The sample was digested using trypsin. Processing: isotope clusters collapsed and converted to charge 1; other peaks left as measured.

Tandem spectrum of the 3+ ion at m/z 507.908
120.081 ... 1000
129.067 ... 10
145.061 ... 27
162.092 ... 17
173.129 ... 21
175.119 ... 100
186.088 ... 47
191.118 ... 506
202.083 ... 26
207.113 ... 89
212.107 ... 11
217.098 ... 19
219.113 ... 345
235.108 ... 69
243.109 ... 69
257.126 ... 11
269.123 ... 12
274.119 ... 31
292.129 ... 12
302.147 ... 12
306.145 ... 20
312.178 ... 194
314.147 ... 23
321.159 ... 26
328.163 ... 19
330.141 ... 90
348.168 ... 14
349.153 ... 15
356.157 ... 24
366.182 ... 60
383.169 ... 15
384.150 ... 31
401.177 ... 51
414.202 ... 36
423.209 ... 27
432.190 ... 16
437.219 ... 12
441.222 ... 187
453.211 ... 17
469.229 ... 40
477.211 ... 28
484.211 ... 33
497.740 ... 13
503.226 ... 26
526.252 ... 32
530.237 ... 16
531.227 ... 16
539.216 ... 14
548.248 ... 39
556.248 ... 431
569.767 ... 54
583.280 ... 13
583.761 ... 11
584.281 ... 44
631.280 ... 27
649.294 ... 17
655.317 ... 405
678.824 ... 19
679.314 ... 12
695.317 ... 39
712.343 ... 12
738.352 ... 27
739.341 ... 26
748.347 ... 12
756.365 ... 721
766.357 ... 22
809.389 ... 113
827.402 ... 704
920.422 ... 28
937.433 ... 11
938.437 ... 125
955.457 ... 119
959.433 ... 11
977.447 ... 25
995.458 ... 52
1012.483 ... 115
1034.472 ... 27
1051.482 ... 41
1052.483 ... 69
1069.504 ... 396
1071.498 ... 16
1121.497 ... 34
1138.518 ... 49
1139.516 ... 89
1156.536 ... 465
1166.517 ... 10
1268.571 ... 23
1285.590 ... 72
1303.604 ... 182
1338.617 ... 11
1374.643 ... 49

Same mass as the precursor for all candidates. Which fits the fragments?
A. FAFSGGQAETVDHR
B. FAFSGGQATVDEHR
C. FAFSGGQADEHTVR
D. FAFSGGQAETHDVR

Final answer: B, FAFSGGQATVDEHR. Series b and y, matched ions: 16 for A, 20 for B, 15 for C and 15 for D.

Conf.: 0.99
Labelled peaks: 120.081: imm. F, 756.365: y6, 827.402: y7, 191.118: a2, 1156.536: y11, 556.248: y4, 655.317: y5, 1069.504: y10, 219.113: b2, 312.178: y2, 441.222: y3, 1303.604: y12, 938.437: y8-NH3, 955.457: y8, 1012.483: y9, 809.389: y7-H2O, 175.119: y1, 330.141: int. SGGQ, 1139.516: y11-NH3, 207.113: int. FS-CO, 1285.590: y12-H2O, 1052.483: y10-NH3, 235.108: int. FS, 243.109: int. GGQ, 366.182: b3, 569.767: y11-H2O 2+, 995.458: y9-NH3, 1138.518: y11-H2O, 1374.643: y13, 186.088: int. GQ, 469.229: y8-H2O 2+, 695.317: b7, 414.202: y7 2+, 526.252: y10-H2O 2+, 274.119: int. FSG-H2O, 738.352: y6-H2O, 423.209: y3-H2O, 145.061: int. SG, 739.341: y6-NH3, 202.083: int. SGG, 314.147: int. GGQA, 766.357: b8, 306.145: int. AFS, 328.163: y5 2+, 217.098: int. FS-H2O, 678.824: y13-H2O 2+, 453.211: b4, 349.153: int. FSGG, 348.168: b3-H2O, 497.740: y9-H2O 2+, 679.314: y13-NH3 2+, 748.347: b8-H2O, 292.129: int. FSG, 212.107: y3-H2O 2+, 257.126: int. GQA